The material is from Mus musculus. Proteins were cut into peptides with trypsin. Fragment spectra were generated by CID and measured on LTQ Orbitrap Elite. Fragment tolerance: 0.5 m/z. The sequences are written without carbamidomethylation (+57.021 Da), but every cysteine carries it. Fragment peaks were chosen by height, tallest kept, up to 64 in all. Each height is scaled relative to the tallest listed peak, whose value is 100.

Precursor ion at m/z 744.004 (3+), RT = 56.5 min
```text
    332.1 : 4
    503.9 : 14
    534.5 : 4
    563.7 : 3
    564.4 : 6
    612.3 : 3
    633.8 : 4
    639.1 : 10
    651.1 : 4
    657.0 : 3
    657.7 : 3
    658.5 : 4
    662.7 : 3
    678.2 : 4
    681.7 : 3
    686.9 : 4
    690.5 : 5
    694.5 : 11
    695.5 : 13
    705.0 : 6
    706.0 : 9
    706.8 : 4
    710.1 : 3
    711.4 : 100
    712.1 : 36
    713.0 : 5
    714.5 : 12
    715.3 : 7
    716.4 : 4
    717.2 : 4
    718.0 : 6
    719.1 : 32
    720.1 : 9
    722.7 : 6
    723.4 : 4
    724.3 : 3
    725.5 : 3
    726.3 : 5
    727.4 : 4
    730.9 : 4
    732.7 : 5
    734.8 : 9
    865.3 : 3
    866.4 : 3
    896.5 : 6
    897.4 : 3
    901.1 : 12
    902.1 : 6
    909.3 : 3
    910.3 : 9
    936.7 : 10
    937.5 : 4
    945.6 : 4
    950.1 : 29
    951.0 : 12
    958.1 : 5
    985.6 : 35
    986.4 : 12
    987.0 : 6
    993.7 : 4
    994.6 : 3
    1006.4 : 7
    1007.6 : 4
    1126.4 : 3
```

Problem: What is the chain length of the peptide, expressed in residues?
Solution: 20 amino acid residues.

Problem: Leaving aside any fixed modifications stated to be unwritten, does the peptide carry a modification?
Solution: Yes: oxidation on M2 and phosphorylation on S10.

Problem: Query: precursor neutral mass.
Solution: In daltons, 2228.990, from (m/z − 1.00728) × 3.

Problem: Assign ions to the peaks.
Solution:
711.4,parent-H3PO4³⁺
985.6,y18²⁺
950.1,y17²⁺
503.9,y10²⁺
936.7,y18-H3PO4²⁺ or b17-H2O²⁺
910.3,b16²⁺
1006.4,y10
896.5,b17-H3PO4²⁺
993.7,b19-H3PO4²⁺
332.1,b3
1007.6,y10 iso1
725.5,b13-H3PO4²⁺
1126.4,b10-H3PO4
612.3,b11-H3PO4²⁺
563.7,b10-H3PO4²⁺

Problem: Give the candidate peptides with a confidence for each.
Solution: IM(+15.99)APPERDMS(+79.97)PPEGDVAPPK, probability 0.98

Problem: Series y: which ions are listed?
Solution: y10, y17 and y18.

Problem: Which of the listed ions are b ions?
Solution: b3 and b16.

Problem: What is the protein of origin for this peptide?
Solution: Capping protein inhibiting regulator of actin like (Cracdl, E9Q3M9), residues 498 to 517.